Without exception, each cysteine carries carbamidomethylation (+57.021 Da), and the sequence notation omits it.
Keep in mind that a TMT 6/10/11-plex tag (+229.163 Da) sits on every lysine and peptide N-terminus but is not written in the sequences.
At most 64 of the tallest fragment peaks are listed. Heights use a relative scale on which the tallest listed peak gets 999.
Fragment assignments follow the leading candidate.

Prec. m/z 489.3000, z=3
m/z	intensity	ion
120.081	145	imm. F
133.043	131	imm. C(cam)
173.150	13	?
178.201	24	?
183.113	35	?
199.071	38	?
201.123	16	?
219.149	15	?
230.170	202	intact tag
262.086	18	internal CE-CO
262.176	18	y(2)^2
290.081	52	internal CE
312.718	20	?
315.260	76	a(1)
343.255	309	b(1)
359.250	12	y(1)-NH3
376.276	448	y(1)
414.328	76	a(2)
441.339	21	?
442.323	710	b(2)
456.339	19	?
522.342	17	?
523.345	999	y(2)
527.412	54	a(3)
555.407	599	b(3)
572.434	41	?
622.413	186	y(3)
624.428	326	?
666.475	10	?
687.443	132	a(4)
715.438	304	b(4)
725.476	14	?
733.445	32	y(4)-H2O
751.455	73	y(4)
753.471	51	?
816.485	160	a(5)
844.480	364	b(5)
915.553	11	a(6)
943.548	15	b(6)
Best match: LVLCEVFK
Confidence in the match: almost certain, 99%
Elemental formula: C63[13C]8H118N12[15N]2O16S; Theoretical neutral mass: 1464.8780 Da; Mass error: +0.1 ppm; Matched intensity: 89%; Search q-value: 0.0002; Measured neutral mass: 1464.878 Da; Stretches of unproven order: none

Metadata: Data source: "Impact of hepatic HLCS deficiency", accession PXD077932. Origin (species): Mus musculus. The sample: run type: fraction series; material: liver; genotype: Hlcs floxed; time: 24 h fasted; tmt mix: eGFP-injected control and iCre-injected Hlcs liver knockout; fraction: 12. The proteins had been digested by trypsin. Measured on Orbitrap Fusion Lumos (HCD).